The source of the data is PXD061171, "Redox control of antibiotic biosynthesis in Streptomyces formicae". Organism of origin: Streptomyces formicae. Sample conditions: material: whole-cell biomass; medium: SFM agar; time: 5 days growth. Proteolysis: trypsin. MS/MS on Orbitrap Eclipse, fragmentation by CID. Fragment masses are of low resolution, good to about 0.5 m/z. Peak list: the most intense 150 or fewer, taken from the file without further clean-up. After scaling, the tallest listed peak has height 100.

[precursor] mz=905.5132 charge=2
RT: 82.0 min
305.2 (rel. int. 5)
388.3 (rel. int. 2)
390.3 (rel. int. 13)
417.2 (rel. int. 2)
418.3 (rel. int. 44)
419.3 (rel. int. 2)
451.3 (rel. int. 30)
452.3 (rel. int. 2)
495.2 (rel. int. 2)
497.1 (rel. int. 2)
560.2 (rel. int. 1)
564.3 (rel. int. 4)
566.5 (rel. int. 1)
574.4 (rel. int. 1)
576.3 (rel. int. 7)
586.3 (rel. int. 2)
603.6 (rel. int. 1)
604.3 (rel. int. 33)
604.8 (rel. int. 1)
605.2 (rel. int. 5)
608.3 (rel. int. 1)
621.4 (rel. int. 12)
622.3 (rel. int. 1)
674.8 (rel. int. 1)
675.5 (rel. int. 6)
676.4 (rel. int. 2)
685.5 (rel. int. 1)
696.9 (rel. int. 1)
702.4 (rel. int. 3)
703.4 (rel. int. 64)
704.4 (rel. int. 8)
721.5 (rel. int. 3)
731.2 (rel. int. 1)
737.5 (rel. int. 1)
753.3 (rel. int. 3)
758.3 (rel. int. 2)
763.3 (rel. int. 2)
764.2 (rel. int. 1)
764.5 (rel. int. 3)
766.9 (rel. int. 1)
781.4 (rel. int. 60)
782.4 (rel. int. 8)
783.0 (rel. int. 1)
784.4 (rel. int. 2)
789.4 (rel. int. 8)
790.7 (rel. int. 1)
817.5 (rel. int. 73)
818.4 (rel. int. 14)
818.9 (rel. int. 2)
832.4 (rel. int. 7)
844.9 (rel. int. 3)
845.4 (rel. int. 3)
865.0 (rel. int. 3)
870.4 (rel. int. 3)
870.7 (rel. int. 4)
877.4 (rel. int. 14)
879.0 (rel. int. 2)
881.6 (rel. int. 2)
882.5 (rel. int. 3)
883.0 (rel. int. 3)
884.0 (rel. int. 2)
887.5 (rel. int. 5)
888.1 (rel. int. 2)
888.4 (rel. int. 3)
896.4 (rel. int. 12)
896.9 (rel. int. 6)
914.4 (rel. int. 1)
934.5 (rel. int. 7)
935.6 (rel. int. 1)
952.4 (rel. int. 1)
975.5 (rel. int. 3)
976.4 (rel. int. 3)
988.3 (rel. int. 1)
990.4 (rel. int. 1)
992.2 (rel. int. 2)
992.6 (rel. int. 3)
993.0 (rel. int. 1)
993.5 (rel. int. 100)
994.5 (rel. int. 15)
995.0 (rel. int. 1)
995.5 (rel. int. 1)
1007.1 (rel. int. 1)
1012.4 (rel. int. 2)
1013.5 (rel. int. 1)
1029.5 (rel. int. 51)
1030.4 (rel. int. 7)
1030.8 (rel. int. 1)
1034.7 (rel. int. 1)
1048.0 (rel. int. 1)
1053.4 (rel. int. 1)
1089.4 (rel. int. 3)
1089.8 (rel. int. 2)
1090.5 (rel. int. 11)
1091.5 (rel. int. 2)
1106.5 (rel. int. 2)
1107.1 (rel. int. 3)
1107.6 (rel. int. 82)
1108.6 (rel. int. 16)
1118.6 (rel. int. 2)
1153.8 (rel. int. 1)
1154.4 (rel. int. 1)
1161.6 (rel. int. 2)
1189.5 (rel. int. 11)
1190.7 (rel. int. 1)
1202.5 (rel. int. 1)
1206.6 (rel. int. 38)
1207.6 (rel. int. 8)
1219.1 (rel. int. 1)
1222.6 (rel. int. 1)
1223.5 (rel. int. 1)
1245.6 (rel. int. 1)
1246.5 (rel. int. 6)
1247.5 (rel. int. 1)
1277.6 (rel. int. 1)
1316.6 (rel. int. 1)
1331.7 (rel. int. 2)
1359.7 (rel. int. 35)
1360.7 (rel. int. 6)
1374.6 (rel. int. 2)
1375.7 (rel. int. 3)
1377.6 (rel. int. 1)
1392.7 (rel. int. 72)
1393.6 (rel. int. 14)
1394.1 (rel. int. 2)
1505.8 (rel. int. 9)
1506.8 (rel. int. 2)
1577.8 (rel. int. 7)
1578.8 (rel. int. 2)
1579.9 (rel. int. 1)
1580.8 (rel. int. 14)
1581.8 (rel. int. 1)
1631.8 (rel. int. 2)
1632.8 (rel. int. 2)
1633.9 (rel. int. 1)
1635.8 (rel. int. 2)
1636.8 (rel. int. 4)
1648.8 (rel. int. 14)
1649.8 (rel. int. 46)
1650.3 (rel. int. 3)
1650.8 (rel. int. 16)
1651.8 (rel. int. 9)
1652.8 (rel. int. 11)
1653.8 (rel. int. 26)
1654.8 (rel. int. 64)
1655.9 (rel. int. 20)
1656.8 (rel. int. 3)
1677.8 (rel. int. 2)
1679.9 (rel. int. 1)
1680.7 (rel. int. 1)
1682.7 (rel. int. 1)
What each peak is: {"390.3": "a1", "418.3": "b1", "419.3": "b1 iso1", "451.3": "y1", "452.3": "y1 iso1", "564.3": "y2", "576.3": "a2", "604.3": "b2", "621.4": "y3", "622.3": "y3 iso1", "675.5": "a3", "703.4": "b3", "704.4": "b3 iso1", "764.5": "y4-NH3", "781.4": "y4", "782.4": "y4 iso1", "789.4": "a4", "817.5": "b4", "818.4": "b4 iso1", "975.5": "y6-H2O", "993.5": "y6", "994.5": "y6 iso1", "1012.4": "b6-NH3", "1013.5": "b6-NH3 iso1", "1029.5": "b6", "1030.4": "b6 iso1", "1090.5": "y7-NH3", "1091.5": "y7-NH3 iso1", "1107.6": "y7", "1108.6": "y7 iso1", "1189.5": "b7", "1190.7": "b7 iso1", "1206.6": "y8", "1207.6": "y8 iso1", "1246.5": "b8", "1247.5": "b8 iso1", "1331.7": "a9", "1359.7": "b9", "1360.7": "b9 iso1", "1374.6": "y9-H2O", "1375.7": "y9-NH3", "1392.7": "y9", "1393.6": "y9 iso1"}
Putative IDs: {"[+304.2071]-LWVNPDC[+57.0215]GLK[+304.2071]": 0.99}
Elemental formula: C70[13C]14H134N16[15N]4O21S; Error: +0.8 ppm; Cleavages seen: 8 of 9; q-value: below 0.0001; Taxon: Streptomyces formicae; Observed mass: 1809.012 Da; Residues whose order the peaks leave open: P5-D6